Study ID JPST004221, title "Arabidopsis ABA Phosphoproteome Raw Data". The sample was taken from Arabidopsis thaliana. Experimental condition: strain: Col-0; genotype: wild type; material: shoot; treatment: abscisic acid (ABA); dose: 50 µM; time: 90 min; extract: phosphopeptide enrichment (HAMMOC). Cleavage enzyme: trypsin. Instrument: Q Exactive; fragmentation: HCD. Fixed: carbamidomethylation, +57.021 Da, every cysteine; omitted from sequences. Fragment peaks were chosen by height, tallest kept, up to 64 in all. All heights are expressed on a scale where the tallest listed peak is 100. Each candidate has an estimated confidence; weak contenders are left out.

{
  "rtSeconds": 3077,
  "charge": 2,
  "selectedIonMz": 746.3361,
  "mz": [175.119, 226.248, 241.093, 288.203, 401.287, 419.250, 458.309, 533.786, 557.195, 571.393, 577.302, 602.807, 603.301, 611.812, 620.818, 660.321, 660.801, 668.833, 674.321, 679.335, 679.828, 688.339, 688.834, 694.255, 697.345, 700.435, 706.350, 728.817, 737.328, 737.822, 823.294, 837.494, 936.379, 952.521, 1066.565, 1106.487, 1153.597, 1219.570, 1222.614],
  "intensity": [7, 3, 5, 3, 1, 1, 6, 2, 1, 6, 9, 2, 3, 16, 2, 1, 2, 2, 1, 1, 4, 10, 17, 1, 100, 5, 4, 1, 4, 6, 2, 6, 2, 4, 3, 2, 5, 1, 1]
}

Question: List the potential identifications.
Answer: GNS[+79.9663]SNDHELGILR (confidence 99%)

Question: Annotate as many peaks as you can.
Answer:
mz,ion
175.12,y1
241.09,b3-H3PO4
288.20,y2
401.29,y3
419.25,y7 2+
458.31,y4
533.79,y9 2+
557.20,b6-H3PO4
571.39,y5
577.30,y10 2+
611.81,y11-H3PO4 2+
660.80,y11 2+
668.83,y12-H3PO4 2+
694.26,b7-H3PO4
697.35,p-H3PO4 2+
700.44,y6
737.33,p-H2O 2+
737.82,p-NH3 2+
823.29,b8-H3PO4
837.49,y7
936.38,b9-H3PO4
952.52,y8
1066.57,y9
1106.49,b11-H3PO4
1153.60,y10
1219.57,b12-H3PO4
1222.61,y11-H3PO4

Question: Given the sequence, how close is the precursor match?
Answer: The m/z should be 746.3330 in theory, so the error is +4.1 ppm.

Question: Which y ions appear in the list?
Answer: y1, y2, y3, y4, y5, y6, y7, y8, y9, y10 and y11.